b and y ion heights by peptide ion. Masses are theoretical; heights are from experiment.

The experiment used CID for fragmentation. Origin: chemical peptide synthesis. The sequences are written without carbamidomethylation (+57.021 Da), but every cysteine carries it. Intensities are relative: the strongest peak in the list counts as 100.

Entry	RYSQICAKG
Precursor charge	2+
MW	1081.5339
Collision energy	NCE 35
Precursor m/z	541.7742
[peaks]
[879.414,100] = b7
[648.346,43] = b5
[808.377,41] = b6
[535.262,15] = b4
[204.134,14] = y2
[435.202,13] = y4
[275.171,8] = y3
[504.258,6] = b8^2+
[463.724,5] = y8^2+
[320.172,3] = b2
[324.677,3] = b5^2+
[407.204,3] = b3
[440.211,3] = b7^2+
[404.692,2] = b6^2+
[676.345,2] = y6
[763.377,2] = y7
[926.440,2] = y8
[268.135,1] = b4^2+
[548.286,1] = y5

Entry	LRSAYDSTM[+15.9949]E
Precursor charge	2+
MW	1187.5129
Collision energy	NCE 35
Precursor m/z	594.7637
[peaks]
[894.432,100] = b8
[521.237,90] = b9^2+
[538.222,86] = y9^2+
[706.352,73] = b6
[295.096,71] = y2
[793.384,43] = b7
[1041.467,43] = b9
[483.176,31] = y4
[396.144,29] = y3
[428.262,29] = b4
[919.335,20] = y8
[761.266,18] = y6
[270.192,16] = b2
[447.719,12] = b8^2+
[296.166,6] = b5^2+
[357.224,6] = b3
[397.196,6] = b7^2+
[832.303,4] = y7

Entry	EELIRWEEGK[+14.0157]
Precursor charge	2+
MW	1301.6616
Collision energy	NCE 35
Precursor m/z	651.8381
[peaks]
[1085.526,100] = b8
[956.484,51] = b7
[522.795,49] = y8^2+
[218.150,46] = y2
[587.317,45] = y9^2+
[347.193,30] = y3
[662.314,19] = y5
[1142.548,14] = b9
[641.362,10] = b5
[476.235,9] = y4
[827.441,9] = b6
[372.177,8] = b3
[818.416,7] = y6
[571.777,6] = b9^2+
[466.253,5] = y7^2+
[931.500,5] = y7
[1044.584,5] = y8
[259.092,4] = b2
[331.661,4] = y5^2+
[409.711,4] = y6^2+
[321.184,2] = b5^2+
[485.261,2] = b4
[414.224,1] = b6^2+
[1173.626,1] = y9

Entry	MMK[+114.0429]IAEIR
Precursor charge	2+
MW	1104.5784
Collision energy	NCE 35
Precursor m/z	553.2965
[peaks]
[488.283,100] = y4
[601.367,95] = y5
[618.310,78] = b4
[417.246,77] = y3
[505.226,75] = b3
[843.505,73] = y6
[288.203,72] = y2
[422.256,59] = y6^2+
[689.347,54] = b5
[818.390,45] = b6
[487.776,34] = y7^2+
[931.474,26] = b7
[175.119,16] = y1
[263.088,14] = b2
[974.545,8] = y7
[244.645,6] = y4^2+
[345.177,6] = b5^2+
[466.241,5] = b7^2+
[301.187,3] = y5^2+
[309.659,3] = b4^2+

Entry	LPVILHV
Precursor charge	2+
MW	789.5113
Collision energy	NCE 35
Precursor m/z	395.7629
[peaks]
[339.221,100] = y6^2+
[580.382,28] = y5
[337.223,14] = b6^2+
[677.434,12] = y6
[211.144,11] = b2
[481.313,9] = y4
[368.229,6] = y3
[310.213,5] = b3
[290.694,3] = y5^2+
[673.440,3] = b6
[255.145,2] = y2
[423.297,2] = b4
[536.381,1] = b5

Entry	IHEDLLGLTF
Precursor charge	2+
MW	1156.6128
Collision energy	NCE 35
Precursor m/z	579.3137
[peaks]
[891.493,100] = b8
[496.774,90] = b9^2+
[267.134,61] = y2
[721.388,35] = b6
[992.541,30] = b9
[446.250,12] = b8^2+
[437.239,10] = y4
[550.324,10] = y5
[778.435,10] = y7
[608.304,9] = b5
[166.086,5] = y1
[380.218,3] = y3
[522.772,3] = y9^2+
[251.150,2] = b2
[389.708,2] = b7^2+
[495.220,2] = b4

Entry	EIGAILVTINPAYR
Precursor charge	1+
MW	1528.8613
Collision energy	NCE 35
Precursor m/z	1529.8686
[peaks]
[1400.826,100] = y13
[506.272,19] = y4
[1287.742,16] = y12
[620.315,10] = y5
[1046.599,10] = y9
[834.447,9] = y7
[933.515,8] = y8
[1159.683,8] = y10
[733.399,7] = y6
[1230.720,7] = y11
[597.361,5] = b6
[696.429,5] = b7
[484.277,3] = b5
[797.477,3] = b8
[1024.604,3] = b10
[910.561,2] = b9
[1355.757,2] = b13

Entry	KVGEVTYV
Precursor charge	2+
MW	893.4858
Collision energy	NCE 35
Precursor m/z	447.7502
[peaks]
[777.414,100] = b7
[614.351,49] = b6
[281.150,41] = y2
[513.303,28] = b5
[382.197,19] = y3
[414.235,19] = b4
[389.211,16] = b7^2+
[481.266,16] = y4
[667.330,6] = y6
[228.171,4] = b2
[285.192,1] = b3

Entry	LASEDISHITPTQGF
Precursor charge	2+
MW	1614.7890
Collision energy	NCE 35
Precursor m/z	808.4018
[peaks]
[1067.537,100] = b10
[549.267,73] = y5
[697.352,18] = b13^2+
[550.790,16] = y10^2+
[725.862,10] = b14^2+
[966.489,10] = b9
[650.314,9] = y6
[716.346,6] = b7
[987.489,5] = y9
[351.166,3] = y3
[763.398,3] = y7
[1265.637,3] = b12
[452.214,2] = y4
[853.405,2] = b8
[900.457,2] = y8
[1100.573,2] = y10
[1215.600,2] = y11
[483.748,1] = b9^2+
[516.230,1] = b5
[629.314,1] = b6
[633.322,1] = b12^2+

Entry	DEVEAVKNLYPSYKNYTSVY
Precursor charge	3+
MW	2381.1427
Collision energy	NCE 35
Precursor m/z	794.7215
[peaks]
[1101.042,100] = b19^2+
[1051.507,45] = b18^2+
[611.293,36] = y10^2+
[1161.579,21] = b10
[1007.991,20] = b17^2+
[581.293,17] = b10^2+
[998.515,16] = b9
[1221.579,16] = y10
[957.468,15] = b16^2+
[499.761,7] = b9^2+
[643.293,4] = b6
[692.825,4] = y11^2+
[281.150,3] = y2
[746.336,3] = y6
[874.430,3] = y7
[1020.010,3] = y17^2+
[469.229,2] = y4
[519.251,2] = y8^2+
[629.819,2] = b11^2+
[673.335,2] = b12^2+
[754.867,2] = b13^2+
[771.388,2] = b7
[870.436,2] = y14^2+
[875.936,2] = b15^2+
[1037.494,2] = y8
[368.182,1] = y3
[885.431,1] = b8
[919.970,1] = y15^2+
[1069.544,1] = y18^2+
[1124.526,1] = y9